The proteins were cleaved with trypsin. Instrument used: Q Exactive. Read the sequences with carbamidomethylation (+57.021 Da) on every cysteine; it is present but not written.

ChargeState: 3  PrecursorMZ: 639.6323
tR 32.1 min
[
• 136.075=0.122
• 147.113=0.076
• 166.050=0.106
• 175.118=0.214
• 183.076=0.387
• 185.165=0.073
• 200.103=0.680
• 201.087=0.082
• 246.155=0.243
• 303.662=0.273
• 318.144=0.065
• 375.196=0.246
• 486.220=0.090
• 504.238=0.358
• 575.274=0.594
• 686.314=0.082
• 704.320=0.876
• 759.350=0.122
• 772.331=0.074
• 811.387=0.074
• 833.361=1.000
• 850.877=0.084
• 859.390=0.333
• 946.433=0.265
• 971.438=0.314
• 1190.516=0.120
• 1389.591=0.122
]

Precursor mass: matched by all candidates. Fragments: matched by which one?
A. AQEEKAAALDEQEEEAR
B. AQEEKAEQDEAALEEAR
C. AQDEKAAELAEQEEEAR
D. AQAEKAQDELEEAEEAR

AQAEKAQDELEEAEEAR, listed as D. Looking at matched b and y ions, we get 6 for A, 6 for B, 6 for C and 15 for D.

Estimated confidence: near certain, 99%
Peak labels:
mz,ion
175.118,y1+
183.076,b2-NH3+
200.103,b2+
201.087,AE internal
246.155,y2+
375.196,y3+
486.220,b9++
504.238,y4+
575.274,y5+
686.314,y6-H2O+
704.320,y6+
759.350,y13++
833.361,y7+
850.877,y15-NH3++
859.390,y15++
946.433,y8+
971.438,b9+
1190.516,y10+
1389.591,y12+